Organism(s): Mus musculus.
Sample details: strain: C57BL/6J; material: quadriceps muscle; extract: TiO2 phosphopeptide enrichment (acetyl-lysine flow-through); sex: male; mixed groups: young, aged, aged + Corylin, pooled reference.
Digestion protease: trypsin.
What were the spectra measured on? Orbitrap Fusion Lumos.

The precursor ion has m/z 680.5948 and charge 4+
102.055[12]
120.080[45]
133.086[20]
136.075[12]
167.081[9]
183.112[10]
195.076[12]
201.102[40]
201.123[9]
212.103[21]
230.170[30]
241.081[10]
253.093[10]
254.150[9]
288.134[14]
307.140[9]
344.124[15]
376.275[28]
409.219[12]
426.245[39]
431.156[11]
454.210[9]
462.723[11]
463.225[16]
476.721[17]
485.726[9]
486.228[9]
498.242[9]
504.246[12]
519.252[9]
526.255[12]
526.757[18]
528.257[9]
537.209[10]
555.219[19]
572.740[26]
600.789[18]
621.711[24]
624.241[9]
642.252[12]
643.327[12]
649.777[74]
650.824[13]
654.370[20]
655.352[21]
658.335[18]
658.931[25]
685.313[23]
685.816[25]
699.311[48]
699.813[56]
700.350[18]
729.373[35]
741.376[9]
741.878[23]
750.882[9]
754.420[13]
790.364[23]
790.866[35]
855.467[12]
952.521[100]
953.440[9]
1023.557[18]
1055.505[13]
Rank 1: [+229.1629]-RLS[+79.9663]EEAC[+45.9877]PGVLSVAPTVTQPPGR
Estimated probability: 0.99
Runners-up: n/a
Molecular formula: C110[13C]4H193N31[15N]O38PS2 | Calculated mass: 2718.3437 Da | Mass error: +2.3 ppm | Share of listed intensity explained: 45% | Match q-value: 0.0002 | Protein match: A-kinase anchor protein 1, mitochondrial (Akap1, O08715) | Organism: Mus musculus | Neutral mass: 2718.350 Da
Peaks accounted for: 102.055 [imm(E)], 230.170 [intact tag], 254.150 [int PGV], 409.219 [y4-NH3], 426.245 [y4], 454.210 [b5-NH3^2], 462.723 [b5^2], 498.242 [b6^2], 572.740 [b7^2], 600.789 [b9-H3PO4^2], 649.777 [b9^2], 655.352 [y6], 699.311 [b10^2], 699.813 [b10^2 13C], 754.420 [y7], 790.364 [b12-H2O^2], 790.866 [b12-H2O^2 13C], 855.467 [y8], 952.521 [y9], 1023.557 [y10]